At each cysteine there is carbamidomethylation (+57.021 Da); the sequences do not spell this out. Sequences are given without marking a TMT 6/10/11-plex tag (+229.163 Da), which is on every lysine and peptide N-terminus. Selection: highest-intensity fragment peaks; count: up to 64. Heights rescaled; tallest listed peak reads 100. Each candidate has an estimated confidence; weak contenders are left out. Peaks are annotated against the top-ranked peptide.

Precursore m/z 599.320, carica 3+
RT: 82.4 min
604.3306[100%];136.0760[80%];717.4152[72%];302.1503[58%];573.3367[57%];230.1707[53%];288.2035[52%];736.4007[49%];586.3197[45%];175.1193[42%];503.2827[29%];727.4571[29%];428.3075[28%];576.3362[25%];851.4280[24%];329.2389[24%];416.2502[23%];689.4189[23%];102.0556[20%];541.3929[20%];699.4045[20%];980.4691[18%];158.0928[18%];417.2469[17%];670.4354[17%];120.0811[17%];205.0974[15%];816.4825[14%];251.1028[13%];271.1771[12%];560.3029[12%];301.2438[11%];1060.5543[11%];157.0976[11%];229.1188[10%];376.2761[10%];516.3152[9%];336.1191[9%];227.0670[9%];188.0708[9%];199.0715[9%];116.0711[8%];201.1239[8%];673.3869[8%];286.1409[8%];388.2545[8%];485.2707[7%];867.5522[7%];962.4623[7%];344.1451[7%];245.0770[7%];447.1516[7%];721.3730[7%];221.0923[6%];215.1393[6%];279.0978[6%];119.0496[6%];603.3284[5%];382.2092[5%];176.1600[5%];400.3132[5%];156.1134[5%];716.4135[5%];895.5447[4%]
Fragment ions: 175.1193 y1 +R; 288.2035 y2 +L; 417.2469 y3 +E; 516.3152 y4 +V; 573.3367 y5 +G; 736.4007 y6 +Y; 851.4280 y7 +D; 980.4691 y8 +E; 416.2502 b1 +W; 503.2827 b2 +S; 604.3306 b3 +T; 717.4152 b4 +L; 816.4825 b5 +V; 1060.5543 b7 +ED; 158.0928 y1-NH3; 271.1771 y2-NH3; 962.4623 y8-H2O; 485.2707 b2-H2O; 586.3197 b3-H2O; 699.4045 b4-H2O; 388.2545 a1; 576.3362 a3; 689.4189 a4; 157.0976 int GV; 201.1239 int VE-CO; 215.1393 int TL; 221.0923 int YG; 227.0670 int ED-H2O; 229.1188 int VE; 245.0770 int ED; 251.1028 int DY-CO; 279.0978 int DY; 286.1409 int GVE; 336.1191 int DYG; 344.1451 int VED; 102.0556 imm E; 136.0760 imm Y; 230.1707 tag ion
Proposed sequence: WSTLVEDYGVELR
Conf.: 99%
Modified residues: only the fixed ones
Formula: C79[13C]4H127N18[15N]O25
Backbone bonds with an ion: 12 of 12
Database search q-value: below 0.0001
Observed mass: 1794.938 Da
Order not fixed by the main ion series: none

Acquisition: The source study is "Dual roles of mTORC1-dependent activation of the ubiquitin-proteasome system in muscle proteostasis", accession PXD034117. The biological material was derived from Mus musculus. Sample details: material: skeletal muscle. Digestion protease: trypsin. Instrument: Q Exactive HF.